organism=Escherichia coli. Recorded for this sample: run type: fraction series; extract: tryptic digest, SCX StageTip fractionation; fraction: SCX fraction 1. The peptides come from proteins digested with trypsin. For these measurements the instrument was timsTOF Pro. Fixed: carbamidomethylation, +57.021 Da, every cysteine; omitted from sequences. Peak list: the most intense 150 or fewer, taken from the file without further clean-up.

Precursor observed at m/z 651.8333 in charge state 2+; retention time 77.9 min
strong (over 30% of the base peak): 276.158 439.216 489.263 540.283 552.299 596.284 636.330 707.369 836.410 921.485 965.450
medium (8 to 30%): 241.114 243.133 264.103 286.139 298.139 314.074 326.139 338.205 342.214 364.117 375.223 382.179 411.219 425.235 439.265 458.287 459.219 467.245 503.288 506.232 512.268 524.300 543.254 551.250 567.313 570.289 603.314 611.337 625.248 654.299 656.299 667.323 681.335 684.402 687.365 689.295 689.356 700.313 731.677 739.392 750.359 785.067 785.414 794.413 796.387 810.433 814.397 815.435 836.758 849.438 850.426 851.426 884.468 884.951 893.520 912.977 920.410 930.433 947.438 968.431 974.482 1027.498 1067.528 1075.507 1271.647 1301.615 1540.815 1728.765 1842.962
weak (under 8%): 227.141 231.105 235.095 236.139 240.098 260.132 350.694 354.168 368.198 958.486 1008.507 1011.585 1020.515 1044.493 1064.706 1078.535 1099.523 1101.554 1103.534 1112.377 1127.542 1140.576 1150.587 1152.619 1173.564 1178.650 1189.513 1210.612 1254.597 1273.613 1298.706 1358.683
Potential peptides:
  (-17.03)-QLLEEAFGGVKE: confident, 99%
Modified residues: cyclisation to pyroglutamate on the N-terminus
Theoretical neutral mass: 1301.6503 Da
Precursor error: +1.3 ppm
Bond coverage: 8 of 11
Neutral mass: 1301.652 Da
Ions assigned: 707.369 = y7 | 636.330 = y6 | 836.410 = y8 | 965.450 = y9 | 276.158 = y2 | 489.263 = y5 | 596.284 = b5 | 338.205 = b3 | 467.245 = b4 | 375.223 = y3 | 689.356 = y7-H2O | 667.323 = b6 | 947.438 = y9-H2O | 796.387 = b7-H2O | 814.397 = b7 | 1027.498 = b10 | 342.214 = internal-GGVK | 1078.535 = y10